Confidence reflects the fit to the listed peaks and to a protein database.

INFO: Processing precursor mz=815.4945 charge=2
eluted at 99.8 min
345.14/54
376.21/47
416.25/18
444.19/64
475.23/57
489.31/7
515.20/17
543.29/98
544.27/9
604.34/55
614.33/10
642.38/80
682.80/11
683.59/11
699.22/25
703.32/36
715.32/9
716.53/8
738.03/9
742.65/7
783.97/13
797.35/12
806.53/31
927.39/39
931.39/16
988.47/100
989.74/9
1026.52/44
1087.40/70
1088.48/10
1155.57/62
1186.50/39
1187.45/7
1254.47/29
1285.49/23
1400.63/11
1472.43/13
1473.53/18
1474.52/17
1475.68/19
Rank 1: [+229.1629]-DVVVGDLVEVK[+229.1629], probability 99%
PTMs: a TMT 6/10/11-plex tag on the N-terminus and a TMT 6/10/11-plex tag on K11
Theoretical neutral mass: 1628.9755 Da
Mass error: -0.6 ppm
Share of listed intensity explained: 86%
Bonds covered: 9 of 10
Protein: Sodium/potassium-transporting ATPase subunit alpha-1 (Atp1a1, Q8VDN2)
Observed mass: 1628.974 Da
Annotation: 345.14: b1+ | 376.21: y1+ | 416.25: a2+ | 444.19: b2+ | 475.23: y2+ | 515.20: a3+ | 543.29: b3+ | 544.27: b3+ isotope | 604.34: y3+ | 614.33: a4+ | 642.38: b4+ | 699.22: b5+ | 703.32: y4+ | 806.53: prec-H2O++ | 927.39: b7+ | 931.39: y6+ | 988.47: y7+ | 1026.52: b8+ | 1087.40: y8+ | 1088.48: y8+ isotope | 1155.57: b9+ | 1186.50: y9+ | 1187.45: y9+ isotope | 1254.47: b10+ | 1285.49: y10+

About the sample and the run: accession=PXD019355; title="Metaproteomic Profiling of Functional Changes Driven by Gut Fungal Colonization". organism=Mus musculus. Gnotobiotic mice were colonized with a bacterial consortium, a fungal consortium, both, or kept germ-free to study how gut fungi change the host proteome. Jejunal tissue was analysed with TMT 6-plex labelling, with several samples mixed in each run. Sample conditions: material: jejunal tissue. The digest was prepared with trypsin. Setup: Orbitrap Fusion Lumos, CID. Fragment tolerance: 0.5 m/z.